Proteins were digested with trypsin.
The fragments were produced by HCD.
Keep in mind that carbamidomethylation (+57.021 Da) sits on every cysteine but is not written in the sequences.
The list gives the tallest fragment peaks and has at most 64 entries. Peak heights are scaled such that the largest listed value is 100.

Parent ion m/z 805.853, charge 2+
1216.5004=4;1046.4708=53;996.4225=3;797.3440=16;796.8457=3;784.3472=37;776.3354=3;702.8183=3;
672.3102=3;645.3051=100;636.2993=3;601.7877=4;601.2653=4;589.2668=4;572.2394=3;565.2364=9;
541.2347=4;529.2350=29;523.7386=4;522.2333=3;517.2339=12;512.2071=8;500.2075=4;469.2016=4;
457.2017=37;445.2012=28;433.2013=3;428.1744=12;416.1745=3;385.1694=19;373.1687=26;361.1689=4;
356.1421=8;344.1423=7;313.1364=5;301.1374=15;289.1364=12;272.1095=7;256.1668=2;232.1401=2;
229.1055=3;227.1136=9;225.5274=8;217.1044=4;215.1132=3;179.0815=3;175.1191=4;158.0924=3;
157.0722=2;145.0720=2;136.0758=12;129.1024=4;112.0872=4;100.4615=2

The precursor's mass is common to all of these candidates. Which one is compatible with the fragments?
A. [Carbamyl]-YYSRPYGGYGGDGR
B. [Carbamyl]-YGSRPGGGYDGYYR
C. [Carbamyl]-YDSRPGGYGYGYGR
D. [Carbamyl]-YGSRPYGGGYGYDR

Result: C, [Carbamyl]-YDSRPGGYGYGYGR.

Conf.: 85%
Fragment assignments:
Imm-R-NH3	112.09
Imm-Y	136.08
y1-NH3	158.09
y1	175.12
a1	179.08
y2-NH3	215.11
y2	232.14
y10++	523.74
b4	565.24
y11++	601.79
y12-H2O++	636.30
y12++	645.31
y6	672.31
y13++	702.82
b7	776.34
p-H2O++	796.85
p-NH3++	797.34
b9	996.42
y10	1046.47
b11	1216.50